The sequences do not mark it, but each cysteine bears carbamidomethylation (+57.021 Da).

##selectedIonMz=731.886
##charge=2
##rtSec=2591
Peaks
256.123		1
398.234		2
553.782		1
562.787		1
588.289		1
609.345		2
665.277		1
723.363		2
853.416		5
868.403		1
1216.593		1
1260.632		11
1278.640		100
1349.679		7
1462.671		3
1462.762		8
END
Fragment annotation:
- y13, 1278.640
- y13-H2O, 1260.632
- y14, 1349.679
- y8, 853.416
- precursor-NH3++, 723.363
- y11++, 562.787
- y11-H2O++, 553.782
Possible peptides:
  LAPGTGIGCTAAFVK, 90%
Molecular formula: C65H107N17O19S
Bond coverage: 4 of 14
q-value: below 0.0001
Measured neutral mass: 1461.757 Da
Order not fixed by the main ion series: P3-G4, T5-I7, G8-K15

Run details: The proteins had been digested by trypsin.